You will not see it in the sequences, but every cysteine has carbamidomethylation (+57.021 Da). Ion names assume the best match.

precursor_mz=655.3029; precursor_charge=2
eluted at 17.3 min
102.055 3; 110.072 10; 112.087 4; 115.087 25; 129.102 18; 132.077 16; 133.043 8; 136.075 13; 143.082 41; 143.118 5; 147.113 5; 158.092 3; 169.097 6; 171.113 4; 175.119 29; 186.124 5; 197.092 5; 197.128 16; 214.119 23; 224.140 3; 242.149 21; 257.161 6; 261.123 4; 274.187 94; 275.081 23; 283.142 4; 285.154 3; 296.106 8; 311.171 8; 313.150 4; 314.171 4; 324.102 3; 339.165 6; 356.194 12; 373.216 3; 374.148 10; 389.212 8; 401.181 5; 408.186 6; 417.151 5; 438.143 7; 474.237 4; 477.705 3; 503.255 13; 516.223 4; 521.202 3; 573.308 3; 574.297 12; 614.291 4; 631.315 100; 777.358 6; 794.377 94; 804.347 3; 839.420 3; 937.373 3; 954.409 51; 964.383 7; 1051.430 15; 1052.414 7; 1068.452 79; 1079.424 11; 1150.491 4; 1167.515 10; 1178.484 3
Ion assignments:
m/z 175.119: y1 +R
m/z 274.187: y2 +V
m/z 389.212: y3 +D
m/z 503.255: y4 +N
m/z 574.297: y5 +A
m/z 631.315: y6 +G
m/z 794.377: y7 +Y
m/z 954.409: y8 +C
m/z 477.705: y8^2
m/z 1068.452: y9 +N
m/z 1167.515: y10 +V
m/z 143.082: b2 +AA
m/z 242.149: b3 +V
m/z 356.194: b4 +N
m/z 516.223: b5 +C
m/z 158.092: y1-17
m/z 257.161: y2-17
m/z 614.291: y6-17
m/z 777.358: y7-17
m/z 937.373: y8-17
m/z 1051.430: y9-17
m/z 1150.491: y10-17
m/z 224.140: b3-18
m/z 339.165: b4-17
m/z 115.087: a2
m/z 143.118: int. AV-28
m/z 171.113: int. AV
m/z 186.124: int. VN-28
m/z 214.119: int. VN
m/z 275.081: int. NC
m/z 285.154: int. AVN
m/z 296.106: int. CY-28
m/z 324.102: int. CY
m/z 374.148: int. VNC
m/z 438.143: int. NCY
m/z 112.087: Imm-R-17
m/z 133.043: Imm-C(cam)
m/z 136.075: Imm-Y
Interpretation: AAVNCYGANDVR
ID confidence: almost certain, 99%
Modified residues: only the fixed ones
Monoisotopic mass: 1308.5881 Da
Precursor error: +2.4 ppm
Intensity explained: 82%
Species: Pseudoramibacter alactolyticus
Neutral mass: 1308.591 Da

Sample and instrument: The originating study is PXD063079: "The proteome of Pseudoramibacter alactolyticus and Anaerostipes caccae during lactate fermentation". The study's record names Anaerostipes caccae and Pseudoramibacter alactolyticus. Recorded for this sample: material: cells; time: mid-exponential phase. The peptides result from digestion with trypsin. MS2 spectra: HCD, acquired on Q Exactive.